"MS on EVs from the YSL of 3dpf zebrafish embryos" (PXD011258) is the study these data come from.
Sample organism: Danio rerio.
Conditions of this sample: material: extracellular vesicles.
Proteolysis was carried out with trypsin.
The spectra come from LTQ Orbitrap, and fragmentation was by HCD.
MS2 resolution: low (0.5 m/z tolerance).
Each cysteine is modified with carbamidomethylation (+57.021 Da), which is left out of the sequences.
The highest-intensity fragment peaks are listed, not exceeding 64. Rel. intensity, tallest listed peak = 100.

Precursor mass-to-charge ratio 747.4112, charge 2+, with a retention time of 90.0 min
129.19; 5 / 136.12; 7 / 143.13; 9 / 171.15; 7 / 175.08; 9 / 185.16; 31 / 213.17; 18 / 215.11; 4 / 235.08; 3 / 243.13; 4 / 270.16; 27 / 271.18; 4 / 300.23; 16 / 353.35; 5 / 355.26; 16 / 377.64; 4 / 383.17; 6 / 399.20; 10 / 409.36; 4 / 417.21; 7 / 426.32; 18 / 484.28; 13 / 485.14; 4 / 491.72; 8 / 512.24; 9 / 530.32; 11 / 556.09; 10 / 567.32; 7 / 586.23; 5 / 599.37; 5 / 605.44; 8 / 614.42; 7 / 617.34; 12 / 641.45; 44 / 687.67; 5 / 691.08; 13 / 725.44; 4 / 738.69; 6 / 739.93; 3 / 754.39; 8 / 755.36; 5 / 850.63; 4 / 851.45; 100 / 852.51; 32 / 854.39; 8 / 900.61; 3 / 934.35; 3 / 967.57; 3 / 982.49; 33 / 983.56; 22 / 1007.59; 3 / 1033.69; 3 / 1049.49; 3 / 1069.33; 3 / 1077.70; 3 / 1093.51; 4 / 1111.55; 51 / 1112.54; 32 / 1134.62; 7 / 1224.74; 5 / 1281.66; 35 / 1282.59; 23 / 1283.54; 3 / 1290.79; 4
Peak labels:
y1 +R 175.08
y3 +LE 417.21
y4 +L 530.32
y5 +S 617.34
y6 +H 754.39
y6^2 377.64
y7 +P 851.45
y7^2 426.32
y8 +M 982.49
y8^2 491.72
y9 +E 1111.55
y9^2 556.09
y10 +I 1224.74
y11 +G 1281.66
y11^2 641.45
y12^2 +V 691.08
b2 +LV 213.17
b3 +G 270.16
b4 +I 383.17
b5 +E 512.24
b10 1077.70
y3-H2O 399.20
y5-H2O 599.37
y9-H2O 1093.51
a2 185.16
a4 355.26
a5 484.28
y7 M+1 852.51
y8 M+1 983.56
y9 M+1 1112.54
y11 M+1 1282.59
Putative peptide: LVGIEMPHSLLER [99%]
Modified residues: none
Calculated monoisotopic mass: 1492.8072 Da
Share of listed intensity explained: 78%
Backbone bonds with an ion: 11 of 12
Source protein: Sarcalumenin (srl, A0AUR2)
Measured neutral mass: 1492.808 Da
Order not shown by the fragments: L11-E12